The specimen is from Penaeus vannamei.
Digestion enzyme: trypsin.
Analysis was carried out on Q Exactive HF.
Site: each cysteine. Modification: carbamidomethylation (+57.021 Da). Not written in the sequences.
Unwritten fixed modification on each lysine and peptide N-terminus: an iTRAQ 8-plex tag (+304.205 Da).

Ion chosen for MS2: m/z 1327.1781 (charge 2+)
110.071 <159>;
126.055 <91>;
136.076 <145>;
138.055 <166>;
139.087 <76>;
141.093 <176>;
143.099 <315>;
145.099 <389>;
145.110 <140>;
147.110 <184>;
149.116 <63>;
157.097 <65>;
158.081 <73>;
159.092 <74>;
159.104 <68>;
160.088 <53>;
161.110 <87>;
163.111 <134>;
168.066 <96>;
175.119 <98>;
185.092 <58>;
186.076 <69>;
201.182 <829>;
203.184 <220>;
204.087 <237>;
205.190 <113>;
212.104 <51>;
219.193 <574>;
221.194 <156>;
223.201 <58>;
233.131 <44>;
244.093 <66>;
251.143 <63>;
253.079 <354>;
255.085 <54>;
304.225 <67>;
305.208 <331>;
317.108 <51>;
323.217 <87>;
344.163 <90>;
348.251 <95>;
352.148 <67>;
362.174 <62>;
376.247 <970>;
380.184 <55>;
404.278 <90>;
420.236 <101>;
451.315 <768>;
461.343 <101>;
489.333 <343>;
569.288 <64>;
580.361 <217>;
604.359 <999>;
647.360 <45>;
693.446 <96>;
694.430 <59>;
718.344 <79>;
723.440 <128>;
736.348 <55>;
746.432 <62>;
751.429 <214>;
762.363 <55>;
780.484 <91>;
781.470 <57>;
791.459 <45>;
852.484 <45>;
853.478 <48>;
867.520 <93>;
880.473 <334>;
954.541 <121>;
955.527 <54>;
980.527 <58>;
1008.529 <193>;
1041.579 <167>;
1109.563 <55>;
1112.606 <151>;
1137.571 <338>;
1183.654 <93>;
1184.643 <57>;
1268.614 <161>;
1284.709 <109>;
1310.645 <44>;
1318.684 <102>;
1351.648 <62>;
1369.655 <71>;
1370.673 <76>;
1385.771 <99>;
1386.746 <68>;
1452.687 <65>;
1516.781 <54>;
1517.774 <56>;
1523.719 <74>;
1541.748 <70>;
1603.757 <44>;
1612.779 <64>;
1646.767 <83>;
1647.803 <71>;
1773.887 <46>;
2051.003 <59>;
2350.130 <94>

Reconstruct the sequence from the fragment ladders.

Converting the precursor at m/z 1327.1781 (2+) to neutral mass gives 2652.342 Da.

The y ions, taken from the C-terminus, build up from water plus a proton (19.018):
y1 451.315: +432.297 = K(+304.21)
y2 580.361: +129.046 = E
y3 693.446: +113.085 = L/I
y4 780.484: +87.038 = S
y5 867.520: +87.036 = S
y6 954.541: +87.021 = S
y7 1041.579: +87.038 = S
y8 1112.606: +71.027 = A
y9 1183.654: +71.048 = A
y10 1284.709: +101.055 = T
y12 1516.781: +232.072 = a gap, perhaps M + T
y14 1773.887: +257.106 = a gap, perhaps A + W, or E + Q
Taking the last y ion from MH+ leaves 879.46 = unidentified residues

Here is the b series, read from the N-terminus and starting from a proton (1.007):
b1 376.247: +375.240 = A with the terminal +304.21
b2 489.333: +113.086 = L/I
b3 604.359: +115.026 = D
b4 751.429: +147.070 = F
b5 880.473: +129.044 = E
b6 1008.529: +128.056 = Q
b7 1137.571: +129.042 = E
b8 1268.614: +131.043 = M
b9 1369.655: +101.041 = T
b11 1541.748: +172.093 = a gap, perhaps A + T
b12 1612.779: +71.031 = A

The spectrum is assigned to ALDFEQEMTTAASSSSLEK, calculated mass 2652.341 Da. The mass differences alone cannot distinguish L from I.

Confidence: firm, 99%
Fragment annotation: 451.315 [y1], 580.361 [y2], 693.446 [y3], 780.484 [y4], 867.520 [y5], 954.541 [y6], 1041.579 [y7], 1112.606 [y8], 1183.654 [y9], 1284.709 [y10], 1516.781 [y12], 1773.887 [y14], 376.247 [b1], 489.333 [b2], 604.359 [b3], 751.429 [b4], 880.473 [b5], 1008.529 [b6], 1137.571 [b7], 1268.614 [b8], 1369.655 [b9], 1541.748 [b11], 1612.779 [b12], 1351.648 [b9-H2O], 1452.687 [b10-H2O], 1523.719 [b11-H2O], 348.251 [a1], 461.343 [a2], 723.440 [a4], 1318.684 [precursor-NH3²⁺], 1517.774 [y12 iso1]